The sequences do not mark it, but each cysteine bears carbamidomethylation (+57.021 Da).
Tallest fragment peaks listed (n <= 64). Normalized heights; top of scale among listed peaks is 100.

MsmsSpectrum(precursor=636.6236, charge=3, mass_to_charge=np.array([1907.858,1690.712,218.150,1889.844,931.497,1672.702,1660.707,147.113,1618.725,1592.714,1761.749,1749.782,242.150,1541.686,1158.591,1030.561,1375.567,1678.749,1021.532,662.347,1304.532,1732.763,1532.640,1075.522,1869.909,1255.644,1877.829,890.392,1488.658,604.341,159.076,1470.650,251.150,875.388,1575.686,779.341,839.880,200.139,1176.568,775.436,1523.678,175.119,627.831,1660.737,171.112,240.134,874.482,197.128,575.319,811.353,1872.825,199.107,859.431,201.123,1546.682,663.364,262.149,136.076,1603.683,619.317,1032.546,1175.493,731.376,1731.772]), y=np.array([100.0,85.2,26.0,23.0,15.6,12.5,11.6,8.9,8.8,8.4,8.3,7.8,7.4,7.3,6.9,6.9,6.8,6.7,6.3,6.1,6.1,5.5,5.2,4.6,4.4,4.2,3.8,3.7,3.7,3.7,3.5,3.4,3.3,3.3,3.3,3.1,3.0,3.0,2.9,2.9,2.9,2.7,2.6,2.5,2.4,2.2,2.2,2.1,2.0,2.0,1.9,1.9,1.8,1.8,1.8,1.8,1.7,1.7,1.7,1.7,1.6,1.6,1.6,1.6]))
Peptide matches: {"SAAHASLHQYAEALSDAK plus a calcium ion in place of two protons (+37.947 Da), site not determined": "strong, 90%"}
Observed mass: 1906.849 Da
Fragment ions: imm Y (136.076), y1 (147.113), b2 (159.076), y2-H2O (200.139), y2-NH3 (201.123), y2 (218.150), internal LH (251.150), b15-H2O^2 (779.341), y15^2 (839.880), y16^2 (875.388), b12 (1304.532), b13 (1375.567), y13 (1470.650), b14 (1488.658), y14-H2O (1523.678), y14 (1541.686), b15 (1575.686), y15-H2O (1660.737), b16-H2O (1672.702), y15 (1678.749), b16 (1690.712), y16-H2O (1731.772), y16-NH3 (1732.763), y16 (1749.782), b17 (1761.749), prec (1907.858)

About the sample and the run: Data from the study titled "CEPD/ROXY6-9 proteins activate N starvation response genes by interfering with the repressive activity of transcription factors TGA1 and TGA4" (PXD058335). The sample derives from Arabidopsis thaliana. Experimental condition: strain: Col-0; material: root; treatment: biotin 150 µM, 1 h; extract: streptavidin pull-down of biotinylated proteins. The protease here was trypsin. Data acquired on Q Exactive HF. The software merged each recognised isotope cluster into one peak at charge 1.